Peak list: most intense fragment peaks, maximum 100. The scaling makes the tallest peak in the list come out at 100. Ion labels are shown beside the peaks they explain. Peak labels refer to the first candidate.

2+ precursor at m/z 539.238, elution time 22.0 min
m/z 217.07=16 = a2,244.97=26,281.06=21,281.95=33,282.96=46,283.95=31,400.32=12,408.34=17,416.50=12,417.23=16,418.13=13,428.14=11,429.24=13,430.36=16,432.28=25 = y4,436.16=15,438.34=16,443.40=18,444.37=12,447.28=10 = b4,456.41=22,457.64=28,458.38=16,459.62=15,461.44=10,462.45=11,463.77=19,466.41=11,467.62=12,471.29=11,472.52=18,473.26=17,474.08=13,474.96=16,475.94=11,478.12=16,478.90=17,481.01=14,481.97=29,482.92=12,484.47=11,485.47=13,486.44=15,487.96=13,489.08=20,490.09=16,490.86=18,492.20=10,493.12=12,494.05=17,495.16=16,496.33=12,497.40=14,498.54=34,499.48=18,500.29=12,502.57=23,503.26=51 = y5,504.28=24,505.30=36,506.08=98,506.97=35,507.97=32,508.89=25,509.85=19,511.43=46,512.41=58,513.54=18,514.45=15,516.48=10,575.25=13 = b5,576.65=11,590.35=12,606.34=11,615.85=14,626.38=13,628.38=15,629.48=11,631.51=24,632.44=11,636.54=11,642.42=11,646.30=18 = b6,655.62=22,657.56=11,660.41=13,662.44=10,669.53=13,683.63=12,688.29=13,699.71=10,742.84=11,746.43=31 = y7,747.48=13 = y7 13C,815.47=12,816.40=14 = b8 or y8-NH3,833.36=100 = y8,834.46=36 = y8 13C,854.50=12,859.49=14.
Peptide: DESDQAGLDK (confidence 99%)
Theoretical neutral mass: 1076.4622 Da; Share of listed intensity explained: 17%; Cleavages seen: 5 of 9; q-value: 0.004; Observed mass: 1076.461 Da; Residues the ladder does not order: D1-E2, G7-K10

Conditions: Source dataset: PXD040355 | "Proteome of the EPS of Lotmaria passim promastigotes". Conditions of this sample: organism: Lotmaria passim; material: extracellular polymeric substances with extracellular vesicles from promastigotes; time: late-log phase; extract: 100,000 x g ultracentrifugation pellet, in-gel trypsin digest. The sample was digested using trypsin. Acquisition details: instrument LTQ Orbitrap Velos, fragmentation CID. Fragment masses are of low resolution, good to about 0.5 m/z.